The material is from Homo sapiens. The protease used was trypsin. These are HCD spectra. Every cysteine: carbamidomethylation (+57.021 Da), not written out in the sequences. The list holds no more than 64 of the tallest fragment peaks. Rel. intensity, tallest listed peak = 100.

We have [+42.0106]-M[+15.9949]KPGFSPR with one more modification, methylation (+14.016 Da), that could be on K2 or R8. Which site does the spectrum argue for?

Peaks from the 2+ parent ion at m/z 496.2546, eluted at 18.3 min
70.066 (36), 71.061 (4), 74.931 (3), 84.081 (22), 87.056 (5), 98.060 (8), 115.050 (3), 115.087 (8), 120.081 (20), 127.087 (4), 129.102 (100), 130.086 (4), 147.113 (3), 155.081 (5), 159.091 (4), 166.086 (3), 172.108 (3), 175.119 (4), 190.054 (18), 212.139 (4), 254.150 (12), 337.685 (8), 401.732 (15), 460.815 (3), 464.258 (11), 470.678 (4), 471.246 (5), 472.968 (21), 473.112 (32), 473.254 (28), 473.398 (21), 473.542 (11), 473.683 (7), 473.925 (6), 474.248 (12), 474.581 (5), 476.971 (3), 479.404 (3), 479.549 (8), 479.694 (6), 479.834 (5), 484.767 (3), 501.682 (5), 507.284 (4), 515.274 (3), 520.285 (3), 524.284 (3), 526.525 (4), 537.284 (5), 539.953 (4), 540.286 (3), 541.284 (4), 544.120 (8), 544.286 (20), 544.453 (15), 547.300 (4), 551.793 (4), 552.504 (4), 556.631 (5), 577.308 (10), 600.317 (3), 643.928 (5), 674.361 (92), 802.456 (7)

Placement on R8 fits y6^2+ at 337.685, y5 at 577.308 and y6 at 674.361; placement on K2 does not. Modified at R8: [+42.0106]-M[+15.9949]KPGFSPR[+14.0157].

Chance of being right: 0.95
Fragment annotation: 70.066 = imm(P); 84.081 = imm(K-NH3); 120.081 = imm(F); 172.108 = y1-NH3; 190.054 = b1; 254.150 = b2-CH4SO; 337.685 = y6^2+; 401.732 = y7^2+; 464.258 = precursor-CH4SO^2+; 520.285 = y4; 577.308 = y5; 674.361 = y6; 802.456 = y7